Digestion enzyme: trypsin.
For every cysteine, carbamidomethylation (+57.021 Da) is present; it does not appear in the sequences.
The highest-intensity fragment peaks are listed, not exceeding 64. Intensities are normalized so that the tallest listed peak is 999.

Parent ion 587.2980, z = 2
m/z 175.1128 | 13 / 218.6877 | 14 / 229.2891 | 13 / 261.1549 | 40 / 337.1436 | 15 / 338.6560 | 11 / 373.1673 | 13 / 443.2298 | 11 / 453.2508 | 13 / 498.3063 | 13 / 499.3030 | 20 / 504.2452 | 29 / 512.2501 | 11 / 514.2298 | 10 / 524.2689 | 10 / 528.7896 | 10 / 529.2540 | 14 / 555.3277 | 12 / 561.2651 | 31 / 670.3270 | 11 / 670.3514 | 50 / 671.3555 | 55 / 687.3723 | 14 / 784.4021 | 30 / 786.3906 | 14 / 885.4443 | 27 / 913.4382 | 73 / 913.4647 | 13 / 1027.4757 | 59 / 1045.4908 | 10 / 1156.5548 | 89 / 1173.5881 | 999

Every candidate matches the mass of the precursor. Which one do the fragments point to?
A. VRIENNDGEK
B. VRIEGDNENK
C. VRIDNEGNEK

Select B (VRIEGDNENK). The b and y ions that match come to 2 for A, 8 for B and 2 for C.

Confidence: 99%
Peaks accounted for:
  1173.59 parent
  913.44 b8
  1027.48 b9
  670.35 b6
  261.15 y2
  784.40 b7
  504.25 y4
  885.44 a8
  529.25 y9-NH3++
  498.31 b4
  373.17 y3-NH3
  555.33 b5